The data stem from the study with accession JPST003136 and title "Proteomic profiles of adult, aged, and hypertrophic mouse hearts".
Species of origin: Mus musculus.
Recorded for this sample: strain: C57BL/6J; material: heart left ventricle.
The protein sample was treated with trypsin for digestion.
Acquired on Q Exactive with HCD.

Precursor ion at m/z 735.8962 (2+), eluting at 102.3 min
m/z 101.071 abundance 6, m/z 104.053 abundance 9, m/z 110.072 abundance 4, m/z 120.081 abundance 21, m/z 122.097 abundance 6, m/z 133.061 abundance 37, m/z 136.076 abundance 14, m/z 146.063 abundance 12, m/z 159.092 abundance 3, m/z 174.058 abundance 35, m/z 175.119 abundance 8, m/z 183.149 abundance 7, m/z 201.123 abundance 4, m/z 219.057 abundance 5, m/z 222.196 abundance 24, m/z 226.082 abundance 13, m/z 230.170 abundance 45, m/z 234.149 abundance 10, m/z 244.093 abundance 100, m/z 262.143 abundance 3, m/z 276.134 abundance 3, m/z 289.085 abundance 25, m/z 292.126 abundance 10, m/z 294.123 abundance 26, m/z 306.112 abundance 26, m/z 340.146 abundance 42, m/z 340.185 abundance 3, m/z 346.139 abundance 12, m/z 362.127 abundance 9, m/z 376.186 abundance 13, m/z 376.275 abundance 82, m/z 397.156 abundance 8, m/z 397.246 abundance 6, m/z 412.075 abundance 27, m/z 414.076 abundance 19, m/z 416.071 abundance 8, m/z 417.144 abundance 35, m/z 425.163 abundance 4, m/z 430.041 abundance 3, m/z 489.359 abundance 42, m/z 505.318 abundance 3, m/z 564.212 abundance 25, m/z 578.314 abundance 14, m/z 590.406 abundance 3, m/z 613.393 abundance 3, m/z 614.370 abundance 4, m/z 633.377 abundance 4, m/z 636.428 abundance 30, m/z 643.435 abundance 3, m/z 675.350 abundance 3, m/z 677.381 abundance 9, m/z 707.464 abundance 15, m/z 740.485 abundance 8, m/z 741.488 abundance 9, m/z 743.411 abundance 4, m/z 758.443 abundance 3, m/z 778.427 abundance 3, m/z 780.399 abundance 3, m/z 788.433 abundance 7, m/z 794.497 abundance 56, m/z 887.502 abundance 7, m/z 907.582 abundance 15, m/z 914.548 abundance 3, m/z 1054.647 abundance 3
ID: [Acetyl]-MDQFISAFLK[TMT6plex]
Conf.: 99%
Calculated mass: 1469.7791 Da | Share of listed intensity explained: 56% | Bond coverage: 9 of 9 | Protein match: Interferon gamma inducible protein 47 (Ifi47, Q99M59) | Precursor neutral mass: 1469.778 Da | Residues whose order the peaks leave open: none
Identified fragments:
Imm-Q	101.071
Imm-M	104.053
Imm-F	120.081
a1	146.063
b1	174.058
int(IS)	201.123
whole tag	230.170
int(DQ)	244.093
int(QF)	276.134
b2	289.085
y1	376.275
b3	417.144
y2	489.359
b4	564.212
y3	636.428
y4	707.464
y5	794.497
y6	907.582
y7	1054.647